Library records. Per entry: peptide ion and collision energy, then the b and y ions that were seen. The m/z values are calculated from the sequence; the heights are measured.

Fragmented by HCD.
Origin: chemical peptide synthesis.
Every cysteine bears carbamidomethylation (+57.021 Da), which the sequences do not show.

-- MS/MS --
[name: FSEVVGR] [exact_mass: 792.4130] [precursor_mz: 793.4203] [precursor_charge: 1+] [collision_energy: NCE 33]
      m/z Intensity assignment
=============================
 175.1190        63        y1
 232.1404        16        y2
 235.1077        20        b2
 331.2088        16        y3
 364.1503        90        b3
 430.2773        74        y4
 463.2187       100        b4
 562.2871        21        b5

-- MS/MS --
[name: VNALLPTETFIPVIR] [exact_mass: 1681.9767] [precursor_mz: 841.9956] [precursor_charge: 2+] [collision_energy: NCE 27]
      m/z Intensity assignment
=============================
 214.1186         4        b2
 285.1557        19        b3
 398.2398        18        b4
 484.3242         8        y4
 511.3239         8        b5
 586.8373         8     y10++
 597.4083         2        y5
 643.3793         6     y11++
 744.4767         2        y6
 845.5244         4        y7
 974.5670         2        y8
1075.6146         3        y9
1172.6674       100       y10
1285.7515        12       y11
1398.8356         2       y12

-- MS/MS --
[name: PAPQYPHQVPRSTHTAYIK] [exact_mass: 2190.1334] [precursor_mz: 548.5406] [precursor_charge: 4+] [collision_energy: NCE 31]
      m/z Intensity assignment
=============================
 147.1128        26        y1
 169.0972        56        b2
 260.1969        12        y2
 394.2085         2        b4
 396.1954         3      b7++
 423.2602         8        y3
 460.2247         5      b8++
 494.2973         5        y4
 513.2793        11    y13+++
 545.6302        12    y14+++
 557.2719         6        b5
 558.2853         6     b10++
 566.6218         2    b15+++
 587.3224        11     y10++
 590.3008         5    b16+++
 595.3450         5        y5
 599.9847         9    y15+++
 636.8566         9     y11++
 675.0218       100    y17+++
 698.7008        15    y18+++
 700.8859        21     y12++
 769.4153        20     y13++
 817.9417        92     y14++
 899.4734        47     y15++
 963.5027         9     y16++
 966.4792         2     b17++
1173.6375         5       y10

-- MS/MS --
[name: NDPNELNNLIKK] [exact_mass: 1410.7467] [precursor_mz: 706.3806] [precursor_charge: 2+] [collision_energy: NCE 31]
      m/z Intensity assignment
=============================
 147.1128         4        y1
 230.0771         7        b2
 275.2078         8        y2
 327.1299         2        b3
 388.2918         3        y3
 501.3759         1        y4
 543.3193         4      y9++
 570.2155         2        b5
 591.8457       100     y10++
 615.4188         2        y5
 649.3591         7     y11++
 683.2995         1        b6
 729.4617         7        y6
 842.5458         9        y7
 971.5884         7        y8
1085.6313         6        y9
1182.6841        14       y10

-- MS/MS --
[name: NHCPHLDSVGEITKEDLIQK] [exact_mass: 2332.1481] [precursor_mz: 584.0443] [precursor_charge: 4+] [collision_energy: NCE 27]
      m/z Intensity assignment
=============================
 147.1128        52        y1
 252.1091        55        b2
 275.1714        21        y2
 323.6294        69      b5++
 380.1714        28      b6++
 412.1398        17        b3
 437.2556        17      y7++
 437.6849        21      b7++
 487.7795        24      y8++
 544.3215        21      y9++
 559.2458        14     b10++
 608.9949        21    y16+++
 611.6126        17    b16+++
 623.7671       100     b11++
 637.3535        28     y11++
 641.3458        31    y17+++
 646.2515        14        b5
 649.3073        24    b17+++
 680.3091        52     b12++
 694.6894        69    y18+++
 730.4037        52     y13++
 740.3757        14    y19+++
 745.4091        48        y6
 787.9172        79     y14++
 844.4593        34     y15++
 873.5040        17        y7
 973.4573        31     b17++
 974.5517        10        y8

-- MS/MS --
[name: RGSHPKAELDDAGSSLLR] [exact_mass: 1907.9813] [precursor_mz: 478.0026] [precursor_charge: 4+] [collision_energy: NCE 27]
      m/z Intensity assignment
=============================
 175.1190         8        y1
 219.6140         1      b4++
 244.6632         2      y4++
 288.2030        15        y2
 332.1879         2      b6++
 364.5246        10    b10+++
 367.7065         2      b7++
 401.2871        21        y3
 402.8669        34    b11+++
 426.5460        15    b12+++
 432.2278        11      b8++
 438.2208        35        b4
 445.5531         4    b13+++
 474.5638         2    b14+++
 488.3191        50        y4
 488.7698        14      b9++
 535.2736         5        b5
 546.2833        26     b10++
 575.3511        29        y5
 603.7968       100     b11++
 632.3726        80        y6
 639.3153        19     b12++
 667.8260        21     b13++
 703.4097         6        y7
 754.8580         2     b15++
 818.4366         2        y8

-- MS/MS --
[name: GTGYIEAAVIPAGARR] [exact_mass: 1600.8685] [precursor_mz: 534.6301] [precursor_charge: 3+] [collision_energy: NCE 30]
      m/z Intensity assignment
=============================
 159.0764         8        b2
 175.1190         6        y1
 216.0979         2        b3
 314.1879         7      y6++
 370.7299         4      y7++
 379.1612         6        b4
 420.2641         6      y8++
 455.7827        19      y9++
 491.3012        47     y10++
 492.2453         2        b5
 555.8226       100     y11++
 612.3646        84     y12++
 627.3685        13        y6
 693.8962        14     y13++
 722.4070        64     y14++
 740.4526         3        y7

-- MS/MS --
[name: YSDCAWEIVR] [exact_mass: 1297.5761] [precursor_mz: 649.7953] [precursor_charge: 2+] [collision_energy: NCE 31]
      m/z Intensity assignment
=============================
 175.1190        26        y1
 251.1026        27        b2
 274.1874        19        y2
 366.1296        15        b3
 387.2714        27        y3
 467.2342         7      y7++
 516.3140        50        y4
 526.1602         3        b4
 597.1973         4        b5
 702.3933       100        y5
 773.4304        79        y6
 912.3193         2        b7
 933.4611        61        y7
1048.4880        90        y8
1135.5200        77        y9

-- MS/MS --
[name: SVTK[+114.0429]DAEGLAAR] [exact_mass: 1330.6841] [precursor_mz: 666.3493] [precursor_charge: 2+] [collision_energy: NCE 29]
      m/z Intensity assignment
=============================
 175.1190         8        y1
 187.1077        18        b2
 246.1561         8        y2
 288.1554         6        b3
 317.1932        17        y3
 344.1928        12      y7++
 430.2773         4        y4
 487.2987        29        y5
 522.7753        24      y9++
 573.2991       100     y10++
 616.3413        22        y6
 622.8333         4     y11++
 645.3203         5        b5
 687.3784        37        y7
 716.3574         3        b6
 802.4053        84        y8
 845.4000         3        b7
 902.4214         1        b8
1015.5055         2        b9
1044.5432        22        y9
1145.5909        29       y10

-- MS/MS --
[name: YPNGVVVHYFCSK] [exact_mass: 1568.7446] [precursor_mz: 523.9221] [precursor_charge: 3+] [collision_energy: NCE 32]
      m/z Intensity assignment
=============================
 147.1128        15        y1
 234.1448        16        y2
 261.1234        15        b2
 375.1663         4        b3
 394.1755        25        y3
 421.1867        60      y6++
 433.7296        13      b8++
 470.7209        22      y7++
 515.2612         4      b9++
 520.2551        31      y8++
 531.2562         4        b5
 541.2439        41        y4
 569.7893        10      y9++
 598.3000        51     y10++
 630.3246         9        b6
 655.3215        88     y11++
 703.8479        56     y12++
 704.3073       100        y5
 729.3930         7        b7
 841.3661        87        y6
 866.4519         6        b8
 940.4346        57        y7
1039.5029        59        y8
1138.5714         6        y9
1195.5929        15       y10
1309.6357         7       y11

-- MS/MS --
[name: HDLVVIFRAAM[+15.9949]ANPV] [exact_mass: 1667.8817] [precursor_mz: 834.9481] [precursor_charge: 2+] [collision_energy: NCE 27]
      m/z Intensity assignment
=============================
 215.1390        61        y2
 253.0931        44        b2
 329.1819         9        y3
 366.1772        28        b3
 400.2191         3        y4
 465.2456        42        b4
 547.2545         3        y5
 561.8246         3     b10++
 564.3140        22        b5
 635.3423        10     b11++
 670.8608        13     b12++
 677.3981         8        b6
 727.8823       100     b13++
 776.4086        11     b14++
 824.4665         3        b7
 845.4298         5        y8
 980.5676         4        b8
 992.4982        15        y9
1051.6047         3        b9
1105.5823        21       y10
1122.6418         8       b10
1204.6506        29       y11
1269.6772         4       b11
1303.7191        11       y12
1340.7144         9       b12
1416.8032        11       y13
1454.7573        30       b13
1531.8301         5       y14

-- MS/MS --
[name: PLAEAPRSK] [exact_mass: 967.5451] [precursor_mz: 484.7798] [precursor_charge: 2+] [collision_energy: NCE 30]
      m/z Intensity assignment
=============================
 147.1128         5        y1
 211.1441        35        b2
 282.1812        13        b3
 379.7114         5      y7++
 411.2238         6        b4
 436.2534         9      y8++
 482.2609         3        b5
 487.2987        14        y4
 558.3358        20        y5
 687.3784        24        y6
 758.4155       100        y7
 822.4468         2        b8
 871.4996        29        y8

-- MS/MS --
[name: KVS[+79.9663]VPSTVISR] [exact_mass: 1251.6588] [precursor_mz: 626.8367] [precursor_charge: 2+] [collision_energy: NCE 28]
      m/z Intensity assignment
=============================
 175.1190         5        y1
 228.1707        16        b2
 262.1510         4        y2
 380.2216         5      y7++
 395.1690         2        b3
 474.3035         2        y4
 575.3511         2        y5
 662.3832         3        y6
 759.4359       100        y7
 858.5043        22        y8
1025.5027         9        y9

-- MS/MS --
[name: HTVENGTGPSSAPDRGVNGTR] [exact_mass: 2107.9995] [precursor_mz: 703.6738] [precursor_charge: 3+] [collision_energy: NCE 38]
      m/z Intensity assignment
=============================
 175.1190        46        y1
 239.1139       100        b2
 302.1641        20      y6++
 333.1881         7        y3
 338.1823         7        b3
 380.2146        32      y7++
 447.2310         9        y4
 467.2249         5        b4
 486.2545         6      y9++
 521.7731         8     y10++
 565.2891         9     y11++
 603.3209        23        y6
 657.3315        16     y13++
 685.8422        27     y14++
 736.3660        17     y15++
 759.4220        19        y7
 764.8768        35     y16++
 821.8983        41     y17++
 886.4196        47     y18++
 935.9537        65     y19++
 971.5017         5        y9
 986.4776        50     y20++